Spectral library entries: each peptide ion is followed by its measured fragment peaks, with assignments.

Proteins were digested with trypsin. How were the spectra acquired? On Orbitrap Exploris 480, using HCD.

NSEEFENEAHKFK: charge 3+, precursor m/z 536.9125
110.07 38 imm H
115.05 19
120.08 100 imm F
129.07 20
129.10 96 y1-H2O
130.09 31 y1-NH3
131.08 11
136.07 13
143.08 45
147.11 60 y1
157.06 36
159.11 19
173.13 23
174.09 47 a2
175.12 34
185.05 14 b2-NH3
189.09 22 int. SE-CO
191.08 33
199.07 16 int. SE-H2O
202.08 31 b2
210.09 16
217.08 21 int. SE
226.12 15
227.06 17
228.10 25
241.08 14
244.09 12 int. EN
244.16 29
249.12 36 int. EF-CO
266.16 25 int. HK
267.06 11
277.12 28 int. EF
294.18 42 y2
372.22 44
422.28 31 y3
427.72 18
437.23 15 y7²⁺
459.25 28
484.24 12
492.75 21 y8-H2O²⁺
501.75 26 y8²⁺
559.33 29 y4
572.34 18
575.28 47 y9²⁺
580.28 15
630.37 27 y5
630.80 34 y10-H2O²⁺
639.81 16 y10²⁺
640.30 13
687.35 12
695.31 13 y11-H2O²⁺
701.43 13
725.38 11
728.43 68
729.44 23
759.42 14 y6
827.47 12
854.43 51
856.41 22
873.45 41 y7
985.46 15 y8-NH3
1002.50 26 y8
1003.47 13
1149.57 18 y9
Confidence: confident

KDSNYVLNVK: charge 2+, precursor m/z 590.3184
110.07 11
120.08 4
129.10 100 y1-H2O
130.09 30 y1-NH3
136.07 11 imm Y
143.12 9
147.11 50 y1
159.11 6
171.11 6
175.12 21
183.11 5
199.11 7
200.14 5 int. LN-CO
202.08 5 int. SN
209.09 4
214.12 4 int. NV
215.14 4
226.12 13 b2-H2O
227.10 14 b2-NH3
228.13 11 int. LN
244.13 11 b2
244.17 5
246.18 18 y2
271.18 4
300.15 5
304.10 5
315.20 4
317.11 4 int. DSN
327.20 7 int. VLN
343.20 11 y3-NH3
360.22 20 y3
365.15 6 int. SNY
365.22 6
374.17 5
377.18 4 int. NYV
419.24 23
428.18 6 b4-NH3
445.21 6 b4
464.21 6 int. SNYV
473.31 23 y4
480.17 9 int. DSNY
572.38 11 y5
579.24 7
580.27 5
581.81 12 precursor-NH3²⁺
608.26 13 b5
627.32 4
679.35 4
690.31 7 b6-NH3
691.32 7
707.33 19 b6
735.45 10 y6
766.41 4
803.40 5 b7-NH3
820.42 17 b7
849.48 4 y7
869.42 4
905.44 5
917.43 8 b8-NH3
934.45 13 b8
936.51 19 y8
1033.54 6 b9
1034.52 5 y9-NH3
1051.54 26 y9
Confidence: confident

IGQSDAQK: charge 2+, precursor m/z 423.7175
110.07 17
112.09 8
115.09 14
129.10 100 y1-H2O
130.09 22 y1-NH3
136.08 6
143.12 5 a2
147.11 26 y1
157.11 6
169.10 4
171.11 10 b2
175.12 11
186.09 5
186.12 7
187.11 5
195.11 5
198.12 7
204.13 34
226.12 16
226.15 26
240.13 5
244.09 4
252.11 5
254.16 14
258.14 12 y2-NH3
275.17 7 y2
306.14 5
319.16 20
324.12 5
341.14 24
346.21 8 y3
353.19 6
353.69 8
354.18 4
355.21 5
365.19 4
383.20 20
392.72 4
398.16 5
415.70 11
417.18 4
429.21 4
430.19 10
447.22 5
452.22 10
459.18 5
469.25 13
477.22 5
480.22 10
497.24 48
498.25 49
509.23 4
526.26 5
544.27 33
548.26 15 y5
594.30 4
595.31 5
611.32 8
612.32 13
659.31 8
716.32 8 y7-NH3
722.39 7
723.39 11
733.34 46 y7
Confidence: confident

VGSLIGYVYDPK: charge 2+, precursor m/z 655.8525
110.07 3
120.08 8
129.10 24 a2
130.09 6 y1-NH3
136.08 8 imm Y
145.06 3 int. GS
147.11 13 y1
155.12 4
157.10 14 b2
171.11 3 int. IG
173.13 49 int. SL-CO
175.12 5
185.16 3
199.11 4
199.18 18 int. LI-CO
201.12 20 int. SL
217.08 3
221.09 6 int. GY
226.12 21 b3-H2O
226.15 13 y2-H2O
227.18 20 int. LI
235.14 3 int. YV-CO
240.13 11 int. GSL-H2O
244.13 30 b3
244.17 100 y2
258.14 8 int. GSL
263.14 3 int. YV
311.21 15
312.19 5
320.16 11 int. GYV
329.22 17 a4
334.17 5 int. IGY
339.20 17 b4-H2O
343.24 4
357.21 11 b4
359.19 9 y3
371.23 7 int. GSLI
378.17 7 int. VYD
405.25 4
425.28 3
433.24 3 int. IGYV
437.26 3
442.30 5
485.79 23
494.29 5
522.25 12 y4
542.33 5
598.25 4
604.31 4 y5-NH3
621.32 9 y5
637.31 3
668.30 4
711.33 6
784.39 9 y6
807.46 4
841.41 55 y7
873.52 3
954.49 20 y8
970.56 29
1067.60 3
1070.52 3
1110.58 7
1154.61 3 y10
1211.64 5 y11
Confidence: confident

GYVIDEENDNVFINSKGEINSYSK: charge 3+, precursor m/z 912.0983
110.07 11
120.08 13 imm F
129.10 33 y1-H2O
130.09 8 y1-NH3
136.08 34 imm Y
147.11 12 y1
159.11 5
175.12 9
185.16 22 int. VI-CO
193.10 72 a2
201.12 8 int. ID-CO
213.16 7 int. VI
216.13 5 y2-H2O
217.08 6 int. DE-CO
221.09 100 b2
229.12 11 int. ID
230.08 7 int. ND
234.14 18 y2
245.08 9 int. DE
275.14 14
320.16 70 b3
328.19 6 int. VID
344.12 5
358.16 5 int. IDE
374.12 7 int. DEE
397.21 10 y3
443.19 6 int. NDNV
484.24 10 y4
598.28 16 y5
613.81 4 y11²⁺
614.31 5 y11²⁺ 13C
670.35 5 y12²⁺
711.37 8 y6
743.88 11 y13²⁺
799.26 6
816.29 11
827.40 8
840.41 6 y7
850.43 6 y15²⁺
850.93 7
879.41 4 y8-H2O
880.41 5 y8-H2O 13C
897.43 32 y8
907.95 5 y16²⁺
929.37 6
964.97 10 y17²⁺
1020.99 5 y18-NH3²⁺
1025.52 9 y9
1029.49 7 y18²⁺
1076.46 5
1077.48 4
1085.51 7 y19-NH3²⁺
1094.02 8 y19²⁺
1112.55 16 y10
1143.02 8 y20-NH3²⁺
1151.53 20 y20²⁺
1199.56 4 y21-NH3²⁺
1208.06 12 y21²⁺
1208.57 17 y11-H2O
1226.60 35 y11
1339.68 18 y12
1469.71 6 y13-NH3
1486.75 31 y13
1585.81 4 y14
Confidence: confident

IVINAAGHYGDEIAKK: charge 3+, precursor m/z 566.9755
110.07 12 imm H
120.08 7
129.10 100 y1-H2O
130.09 14 y1-NH3
136.08 5 imm Y
147.11 27 y1
158.09 5 int. NA-CO
169.10 4
175.12 8
185.16 83 a2
186.09 6 int. NA
187.14 5
197.16 4
200.14 13 int. AK
213.16 40 b2
226.12 4
228.13 11 int. IN
260.20 4
270.14 6
275.21 14 y2
291.17 6
299.17 10 int. INA
305.16 5
346.24 8 y3
390.23 5
471.29 4
484.30 4
489.30 4
530.77 6 y9²⁺
536.29 4
552.26 6
559.28 6 y10²⁺
564.29 5
588.37 7 y5
594.80 7 y11²⁺
613.40 8
630.32 15 y12²⁺
663.35 7
678.83 5 y13-NH3²⁺
687.34 18 y13²⁺
692.82 5
718.42 6
734.38 5
743.88 28 y14²⁺
748.38 6
760.42 11 y7
777.40 9
793.41 6 y15²⁺
890.48 11
914.40 5
915.38 4
923.48 16 y8
967.59 8
985.45 4
1003.56 8
1028.44 11
1060.54 5 y9
1099.48 4
1117.56 13 y10
1141.53 4
1188.60 7 y11
1212.57 7
1213.56 4
1259.63 5 y12
Confidence: confident